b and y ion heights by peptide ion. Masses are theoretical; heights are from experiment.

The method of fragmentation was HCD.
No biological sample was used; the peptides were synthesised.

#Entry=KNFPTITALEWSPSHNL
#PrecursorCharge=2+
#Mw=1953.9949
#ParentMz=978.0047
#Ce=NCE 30
243.145/12 b2
383.204/34 y3
390.214/52 b3
470.236/10 y4
567.289/100 y5
588.314/10 b5
654.321/48 y6
701.398/22 b6
783.402/12 y14^2+
802.446/9 b7
840.400/19 y7
855.436/19 b15^2+
856.936/13 y15^2+
873.483/10 b8
912.457/37 b16^2+
986.567/12 b9
1082.526/15 y9
1115.609/13 b10
1153.564/14 y10
1254.611/32 y11
1388.721/9 b12
1565.796/10 y14

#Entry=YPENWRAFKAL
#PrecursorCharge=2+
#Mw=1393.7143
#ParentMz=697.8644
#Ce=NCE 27
132.102/3 y1
203.139/8 y2
261.123/11 b2
331.234/14 y3
390.166/10 b3
478.302/4 y4
504.209/4 b4
532.751/4 b8^2+
549.340/4 y5
567.806/9 y9^2+
596.799/89 b9^2+
616.333/100 y10^2+
632.317/99 b10^2+
690.288/3 b5
705.441/6 y6
846.389/3 b6
891.520/9 y7
917.426/8 b7
1005.563/16 y8
1064.495/20 b8
1134.605/20 y9
1192.590/8 b9
1231.658/6 y10

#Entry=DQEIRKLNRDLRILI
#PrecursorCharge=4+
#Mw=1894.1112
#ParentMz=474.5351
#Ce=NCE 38
132.102/15 y1
244.093/10 b2
245.186/6 y2
373.135/1 b3
449.795/2 y7^2+
470.640/34 y11^3+
499.275/2 b8^2+
506.817/33 y8^2+
508.335/63 y12^3+
513.290/10 b12^3+
551.349/100 y13^3+
563.359/32 y9^2+
577.325/6 b9^2+
594.035/23 y14^3+
627.406/18 y10^2+
742.482/6 y6

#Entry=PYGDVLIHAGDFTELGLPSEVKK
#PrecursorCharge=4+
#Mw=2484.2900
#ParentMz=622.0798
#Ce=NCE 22
344.205/50 y6^2+
687.404/100 y6
742.399/50 y21^3+
758.359/50 b14^2+
843.412/50 b16^2+

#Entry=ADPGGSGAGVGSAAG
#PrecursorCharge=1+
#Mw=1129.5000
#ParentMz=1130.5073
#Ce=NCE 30
362.167/5 y5
461.235/4 y6
485.199/8 b6
518.257/16 y7
542.221/17 b7
589.294/7 y8
613.258/39 b8
646.315/9 y9
670.279/39 b9
733.348/7 y10
769.348/62 b10
826.369/15 b11
913.401/15 b12
944.443/100 y13
984.438/20 b13
1055.475/17 b14

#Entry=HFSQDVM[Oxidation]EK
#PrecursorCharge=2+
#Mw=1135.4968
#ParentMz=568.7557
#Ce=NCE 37
147.113/22 y1
276.155/16 y2
285.135/100 b2
308.130/2 b5^2+
357.664/2 b6^2+
372.167/4 b3
423.191/30 y3
500.225/8 b4
522.259/16 y4
615.252/37 b5
637.286/8 y5
714.321/20 b6
765.345/3 y6
852.377/22 y7
861.356/3 b7
999.445/13 y8

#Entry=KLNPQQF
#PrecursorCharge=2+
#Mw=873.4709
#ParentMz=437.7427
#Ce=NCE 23
166.086/63 y1
242.186/12 b2
291.174/29 b5^2+
294.145/28 y2
355.203/12 b6^2+
356.229/100 b3
422.203/3 y3
453.282/5 b4
519.256/59 y4
581.341/83 b5
633.299/6 y5
709.399/64 b6

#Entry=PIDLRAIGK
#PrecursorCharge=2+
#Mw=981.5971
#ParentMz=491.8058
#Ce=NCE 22
147.113/15 y1
204.134/42 y2
211.144/52 b2
298.182/1 b5^2+
317.218/5 y3
326.171/40 b3
329.224/6 y6^2+
333.700/1 b6^2+
386.737/11 y7^2+
388.255/2 y4
390.242/6 b7^2+
418.753/4 b8^2+
439.255/3 b4
443.279/18 y8^2+
544.357/8 y5
595.356/3 b5
657.441/34 y6
666.393/4 b6
772.468/100 y7
779.477/32 b7
836.499/15 b8
885.552/21 y8

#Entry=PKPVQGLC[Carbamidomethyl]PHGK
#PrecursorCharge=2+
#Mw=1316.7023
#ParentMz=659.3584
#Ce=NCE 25
147.113/2 y1
204.134/6 y2
226.155/54 b2
422.276/3 b4
438.246/8 y4
448.724/2 y8^2+
546.785/100 y10^2+
550.335/4 b5
557.795/4 b10^2+
586.306/4 b11^2+
598.277/4 y5
610.832/10 y11^2+
711.361/2 y6
720.440/3 b7
768.382/12 y7
880.471/3 b8
896.441/10 y8
995.509/3 y9
1092.562/92 y10
1114.583/3 b10

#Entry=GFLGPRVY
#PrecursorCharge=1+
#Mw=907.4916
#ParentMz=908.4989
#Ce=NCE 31
182.081/14 y1
205.097/14 b2
318.181/11 b3
375.203/14 b4
472.255/13 b5
534.303/26 y4
591.325/31 y5
628.357/100 b6
704.409/14 y6
727.425/39 b7
851.477/6 y7

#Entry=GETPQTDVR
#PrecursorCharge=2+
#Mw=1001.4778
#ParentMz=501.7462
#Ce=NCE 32
175.119/7 y1
187.071/37 b2
274.187/68 y2
288.119/11 b3
309.664/2 y5^2+
358.190/77 y6^2+
389.214/6 y3
408.714/13 y7^2+
490.262/21 y4
618.321/25 y5
715.373/100 y6
816.421/17 y7

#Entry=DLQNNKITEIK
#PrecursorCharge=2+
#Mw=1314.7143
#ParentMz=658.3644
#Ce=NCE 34
147.113/98 y1
229.118/38 b2
260.197/100 y2
357.177/24 b3
389.239/15 y3
464.248/4 b8^2+
471.220/7 b4
480.280/5 y8^2+
490.287/53 y4
528.770/2 b9^2+
544.309/25 y9^2+
585.263/9 b5
600.851/25 y10^2+
603.371/29 y5
713.358/9 b6
731.466/16 y6
826.442/25 b7
845.509/20 y7
927.489/9 b8
959.552/51 y8
1056.532/25 b9
1087.611/16 y9
1169.616/4 b10